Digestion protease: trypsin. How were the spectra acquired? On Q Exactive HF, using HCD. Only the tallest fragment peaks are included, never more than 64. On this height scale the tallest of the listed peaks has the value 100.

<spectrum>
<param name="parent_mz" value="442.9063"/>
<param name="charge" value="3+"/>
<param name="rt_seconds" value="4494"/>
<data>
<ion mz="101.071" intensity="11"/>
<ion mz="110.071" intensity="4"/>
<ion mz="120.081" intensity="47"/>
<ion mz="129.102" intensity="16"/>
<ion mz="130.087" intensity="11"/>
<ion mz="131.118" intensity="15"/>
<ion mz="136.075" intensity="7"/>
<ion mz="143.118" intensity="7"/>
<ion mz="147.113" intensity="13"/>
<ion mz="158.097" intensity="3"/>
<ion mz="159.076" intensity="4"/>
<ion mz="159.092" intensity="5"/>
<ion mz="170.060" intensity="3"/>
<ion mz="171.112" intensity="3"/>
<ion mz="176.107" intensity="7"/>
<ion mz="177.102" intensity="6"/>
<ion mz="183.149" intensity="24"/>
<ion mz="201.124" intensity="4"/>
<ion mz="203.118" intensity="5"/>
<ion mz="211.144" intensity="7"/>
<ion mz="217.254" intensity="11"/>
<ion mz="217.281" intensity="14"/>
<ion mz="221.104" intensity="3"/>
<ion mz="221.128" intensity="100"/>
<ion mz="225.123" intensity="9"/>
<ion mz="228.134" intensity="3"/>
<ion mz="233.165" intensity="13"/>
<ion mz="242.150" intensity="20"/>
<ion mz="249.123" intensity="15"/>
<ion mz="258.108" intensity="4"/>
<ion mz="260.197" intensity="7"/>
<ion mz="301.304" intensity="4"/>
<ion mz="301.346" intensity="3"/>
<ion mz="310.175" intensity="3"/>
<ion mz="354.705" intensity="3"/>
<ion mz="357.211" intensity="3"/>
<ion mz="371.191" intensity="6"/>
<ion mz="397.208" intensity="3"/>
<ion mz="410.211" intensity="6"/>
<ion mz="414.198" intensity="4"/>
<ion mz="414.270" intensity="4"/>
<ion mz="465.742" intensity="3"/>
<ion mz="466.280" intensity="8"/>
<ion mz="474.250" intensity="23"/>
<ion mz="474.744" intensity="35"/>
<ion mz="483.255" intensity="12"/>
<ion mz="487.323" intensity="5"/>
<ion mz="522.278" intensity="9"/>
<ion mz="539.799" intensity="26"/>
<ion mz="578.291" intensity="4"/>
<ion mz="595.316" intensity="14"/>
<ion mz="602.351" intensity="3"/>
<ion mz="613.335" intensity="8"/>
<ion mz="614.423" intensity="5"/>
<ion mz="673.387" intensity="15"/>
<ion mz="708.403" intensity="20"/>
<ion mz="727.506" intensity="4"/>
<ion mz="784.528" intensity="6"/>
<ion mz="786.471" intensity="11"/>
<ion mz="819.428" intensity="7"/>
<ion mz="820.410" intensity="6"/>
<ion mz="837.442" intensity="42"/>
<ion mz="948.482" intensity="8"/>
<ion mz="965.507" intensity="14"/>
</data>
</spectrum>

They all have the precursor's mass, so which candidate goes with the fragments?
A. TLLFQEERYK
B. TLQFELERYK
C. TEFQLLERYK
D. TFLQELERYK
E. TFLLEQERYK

Best fit: D

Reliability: secure, 99%
Peaks accounted for: 101.071 is Q immonium; 120.081 is F immonium; 129.102 is y1-18; 130.087 is y1-17; 136.075 is Y immonium; 147.113 is y1; 221.128 is a2; 242.150 is int LQ; 249.123 is b2; 258.108 is int QE; 310.175 is y2; 354.705 is y5^2+; 371.191 is int LQE; 466.280 is y3; 474.250 is y7-18^2+; 474.744 is y7-17^2+; 483.255 is y7^2+; 539.799 is y8^2+; 578.291 is y4-17; 595.316 is y4; 613.335 is y9^2+; 708.403 is y5; 819.428 is y6-18; 820.410 is y6-17; 837.442 is y6; 948.482 is y7-17; 965.507 is y7